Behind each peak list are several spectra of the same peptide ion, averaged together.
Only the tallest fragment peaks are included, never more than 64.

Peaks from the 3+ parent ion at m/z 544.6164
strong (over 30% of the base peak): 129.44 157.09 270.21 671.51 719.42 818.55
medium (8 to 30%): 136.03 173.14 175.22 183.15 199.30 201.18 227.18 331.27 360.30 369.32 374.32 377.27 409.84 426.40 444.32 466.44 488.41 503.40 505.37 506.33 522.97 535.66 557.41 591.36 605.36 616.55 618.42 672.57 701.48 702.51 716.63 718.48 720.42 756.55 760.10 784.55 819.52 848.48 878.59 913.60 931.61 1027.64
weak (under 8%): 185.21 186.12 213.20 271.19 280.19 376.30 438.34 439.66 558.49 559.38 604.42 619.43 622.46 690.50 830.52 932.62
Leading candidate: RLSSINLENVESN(deam)R
Probability: 95%
Other possibilities: nothing close
Modifications: deamidation on N13
Calculated monoisotopic mass: 1630.8275 Da
Intensity explained: 45%
Bonds covered: 10 of 13
Residues the ladder does not order: R1-L2, S12-N13
Marked peaks:
y1 +R: 175.22
y3 +SN(deam): 377.27
y4 +E: 506.33
y5 +V: 605.36
y6 +N: 719.42
y7 +E: 848.48
b2 +RL: 270.21
b4 +SS: 444.32
b5 +I: 557.41
b6 +N: 671.51
b7 +L: 784.55
b8 +E: 913.60
b9 +N: 1027.64
y1-H2O: 157.09
y7-H2O: 830.52
b4-H2O: 426.40
b9-H2O^2: 505.37
y6^2 or y3-NH3: 360.30
b5+i: 558.49
b6+i: 672.57
y6+i: 720.42

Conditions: The sample analysed here came from Zea mays. Precursor fragmentation: HCD. Fragment m/z values are accurate only to about 0.5.